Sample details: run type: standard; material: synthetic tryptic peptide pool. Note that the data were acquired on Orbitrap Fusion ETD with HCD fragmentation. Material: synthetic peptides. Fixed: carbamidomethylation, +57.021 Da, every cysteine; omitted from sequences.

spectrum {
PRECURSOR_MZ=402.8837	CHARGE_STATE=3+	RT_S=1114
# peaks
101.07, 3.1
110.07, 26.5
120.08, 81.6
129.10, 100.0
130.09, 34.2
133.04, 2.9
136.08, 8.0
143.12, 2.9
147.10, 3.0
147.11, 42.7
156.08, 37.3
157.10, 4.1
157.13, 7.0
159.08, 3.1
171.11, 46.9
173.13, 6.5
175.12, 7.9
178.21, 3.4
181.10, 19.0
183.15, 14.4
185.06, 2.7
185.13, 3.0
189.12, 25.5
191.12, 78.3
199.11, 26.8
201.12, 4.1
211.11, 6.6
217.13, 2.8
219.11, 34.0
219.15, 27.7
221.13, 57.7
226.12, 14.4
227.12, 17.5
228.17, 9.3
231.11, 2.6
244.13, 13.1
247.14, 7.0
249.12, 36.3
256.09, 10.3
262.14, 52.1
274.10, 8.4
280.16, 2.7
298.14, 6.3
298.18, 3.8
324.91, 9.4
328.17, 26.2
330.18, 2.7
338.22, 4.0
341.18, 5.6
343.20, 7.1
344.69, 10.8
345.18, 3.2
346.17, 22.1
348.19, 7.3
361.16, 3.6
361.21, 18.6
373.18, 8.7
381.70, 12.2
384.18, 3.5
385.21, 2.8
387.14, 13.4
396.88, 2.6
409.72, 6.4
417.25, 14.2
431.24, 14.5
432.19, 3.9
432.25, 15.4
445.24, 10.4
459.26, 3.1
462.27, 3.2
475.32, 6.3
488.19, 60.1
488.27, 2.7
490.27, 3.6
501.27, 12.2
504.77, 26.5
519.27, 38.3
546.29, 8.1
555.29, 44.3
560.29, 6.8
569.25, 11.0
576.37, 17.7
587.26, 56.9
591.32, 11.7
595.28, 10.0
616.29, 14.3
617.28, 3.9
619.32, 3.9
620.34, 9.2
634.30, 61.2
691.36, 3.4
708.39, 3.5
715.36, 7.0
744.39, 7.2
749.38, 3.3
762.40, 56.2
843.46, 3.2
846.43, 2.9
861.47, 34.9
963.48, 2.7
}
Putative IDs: {"PTFVKDSAVDK": "secure"}
PTMs: none; Elemental formula: C54H87N13O18; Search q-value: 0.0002; Termini: one end was not made by the enzyme; Residues whose order the peaks leave open: none
Marked peaks: {"120.08": "imm. F", "129.10": "y1-18", "130.09": "y1-17", "147.11": "y1", "159.08": "SA internal", "171.11": "a2", "181.10": "b2-18", "199.11": "b2", "219.15": "FV-28 internal", "221.13": "TF-28 internal", "228.17": "VK internal", "231.11": "TF-18 internal", "244.13": "y2-18", "247.14": "FV internal", "249.12": "TF internal", "256.09": "DSA-18 internal", "262.14": "y2", "274.10": "DSA internal", "328.17": "b3-18", "330.18": "TFV-18 internal", "343.20": "y3-18", "344.69": "b6^2", "346.17": "b3", "348.19": "TFV internal", "361.21": "y3", "373.18": "DSAV internal", "381.70": "y7^2", "396.88": "p-18^3", "417.25": "a4", "431.24": "y8^2", "432.25": "y4", "445.24": "b4", "490.27": "FVKD internal", "501.27": "y5-18", "504.77": "y9^2", "519.27": "y5", "546.29": "y10-18^2", "555.29": "y10^2", "616.29": "y6-18", "634.30": "y6", "744.39": "y7-18", "762.40": "y7", "843.46": "y8-18", "846.43": "b8", "861.47": "y8"}